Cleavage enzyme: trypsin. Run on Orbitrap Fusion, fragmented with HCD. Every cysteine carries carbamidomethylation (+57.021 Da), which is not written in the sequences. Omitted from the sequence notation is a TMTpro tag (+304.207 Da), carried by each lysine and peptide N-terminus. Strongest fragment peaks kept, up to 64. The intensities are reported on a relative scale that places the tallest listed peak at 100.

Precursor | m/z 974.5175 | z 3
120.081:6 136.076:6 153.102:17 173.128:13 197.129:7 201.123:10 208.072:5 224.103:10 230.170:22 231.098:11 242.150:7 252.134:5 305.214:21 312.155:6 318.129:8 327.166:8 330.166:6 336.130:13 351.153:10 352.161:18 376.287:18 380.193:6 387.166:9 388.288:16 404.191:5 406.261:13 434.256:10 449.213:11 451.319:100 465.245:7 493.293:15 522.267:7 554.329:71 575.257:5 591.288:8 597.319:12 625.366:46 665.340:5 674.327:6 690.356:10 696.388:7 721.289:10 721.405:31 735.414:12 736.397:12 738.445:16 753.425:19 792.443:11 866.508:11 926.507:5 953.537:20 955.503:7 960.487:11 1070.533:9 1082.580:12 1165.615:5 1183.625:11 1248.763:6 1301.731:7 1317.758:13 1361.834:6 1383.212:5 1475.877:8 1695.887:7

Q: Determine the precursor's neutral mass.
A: Neutral mass = 3 × (m/z − 1.00728) = 2920.531 Da.

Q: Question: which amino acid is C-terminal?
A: It is lysine (K).

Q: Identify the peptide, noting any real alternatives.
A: TSIDAYDNFDNISLAQRLEK
Estimated probability: 0.99

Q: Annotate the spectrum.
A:
- 451.319: y1
- 1248.763: y8
- 1361.834: y9
- 1475.877: y10
- 738.445: y10++
- 926.507: y13++
- 406.261: b1
- 493.293: b2
- 721.405: b4
- 792.443: b5
- 955.503: b6
- 1070.533: b7
- 120.081: imm F
- 136.076: imm Y
- 305.214: whole tag

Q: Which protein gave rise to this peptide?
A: Clathrin heavy chain 1 (Cltc, P11442), residues 1482 to 1501.